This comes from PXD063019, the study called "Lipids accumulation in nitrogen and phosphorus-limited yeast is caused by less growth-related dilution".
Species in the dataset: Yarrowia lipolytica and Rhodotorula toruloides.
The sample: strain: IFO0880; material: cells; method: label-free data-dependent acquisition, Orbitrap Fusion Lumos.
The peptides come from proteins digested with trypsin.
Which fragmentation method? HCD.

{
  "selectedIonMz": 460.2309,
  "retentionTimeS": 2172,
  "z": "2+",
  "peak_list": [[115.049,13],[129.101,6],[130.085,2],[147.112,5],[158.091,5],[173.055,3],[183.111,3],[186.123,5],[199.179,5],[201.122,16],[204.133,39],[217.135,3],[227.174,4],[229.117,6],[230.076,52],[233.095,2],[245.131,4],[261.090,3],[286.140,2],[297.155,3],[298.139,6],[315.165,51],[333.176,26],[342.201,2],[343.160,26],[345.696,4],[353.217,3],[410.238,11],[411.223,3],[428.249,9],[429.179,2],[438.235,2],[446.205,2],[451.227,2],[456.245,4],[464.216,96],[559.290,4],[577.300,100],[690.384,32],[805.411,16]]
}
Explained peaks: y1 +K at 147.11, y2 +G at 204.13, y3 +E at 333.18, y4 +M at 464.22, y5 +I at 577.30, y6 +L at 690.38, y6++ at 345.70, y7 +D at 805.41, b2 +GG at 115.05, b3 +D at 230.08, b4 +L at 343.16, b5 +I at 456.25, y1-H2O at 129.10, y1-NH3 at 130.09, y2-H2O at 186.12, y3-H2O at 315.17, y4-H2O at 446.21, y5-H2O at 559.29, b5-H2O at 438.24, a5 at 428.25, precursor-H2O++ at 451.23, GD internal at 173.06, LI-CO internal at 199.18, DL-CO internal at 201.12, IM-CO internal at 217.14, LI internal at 227.17, DL internal at 229.12, ME-CO internal at 233.10, IM internal at 245.13, ME internal at 261.09, GDL internal at 286.14, DLI internal at 342.20
Suggested sequence: GGDLIMEGK
Est. probability: 99%
Other contenders: n/a
Formula: C38H66N10O14S | Calculated monoisotopic mass: 918.4481 Da | Error: -0.9 ppm | Explained intensity: 94% | Bond coverage: 7 of 8 | Observed mass: 918.447 Da